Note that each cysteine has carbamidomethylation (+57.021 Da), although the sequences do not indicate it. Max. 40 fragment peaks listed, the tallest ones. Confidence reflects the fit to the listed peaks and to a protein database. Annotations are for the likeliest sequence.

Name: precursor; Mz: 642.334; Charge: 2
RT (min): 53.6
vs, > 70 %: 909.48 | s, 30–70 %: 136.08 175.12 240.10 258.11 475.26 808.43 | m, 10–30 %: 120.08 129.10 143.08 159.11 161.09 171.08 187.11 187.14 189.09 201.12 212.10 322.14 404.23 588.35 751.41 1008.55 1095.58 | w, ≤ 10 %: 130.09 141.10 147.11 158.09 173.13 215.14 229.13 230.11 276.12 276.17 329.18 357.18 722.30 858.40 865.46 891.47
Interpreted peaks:
175.12 → y1 +R
404.23 → y4 +SAA
475.26 → y5 +A
588.35 → y6 +L
751.41 → y7 +Y
808.43 → y8 +G
909.48 → y9 +T
1008.55 → y10 +V
1095.58 → y11 +S
189.09 → b2 +TS
276.12 → b3 +S
158.09 → y1-NH3
229.13 → y2-NH3
891.47 → y9-H2O
171.08 → b2-H2O
258.11 → b3-H2O
357.18 → b4-H2O
161.09 → a2
143.08 → internal AA
159.11 → internal SV-CO
173.13 → internal VT-CO
187.11 → internal SV
201.12 → internal VT
212.10 → internal ASA-H2O
230.11 → internal ASA
322.14 → internal TGY
136.08 → imm. Y
Proposed peptide: TSSVTGYLASAAR
How sure: high
Modified residues: none
Chemical formula: C54H90N16O20
Calculated mass: 1282.6517 Da
Matched intensity: 78%
Bonds covered: 9 of 12
Protein match: Uncharacterized protein (TDE_1585, Q73MC4)
Species: Treponema denticola
Order taken from the database: T1-S2, S10-A12

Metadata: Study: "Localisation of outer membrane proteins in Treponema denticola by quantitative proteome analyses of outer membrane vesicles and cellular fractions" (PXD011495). The sample derives from Treponema denticola ATCC 35405. Digest: trypsin. These are HCD spectra acquired on Q Exactive.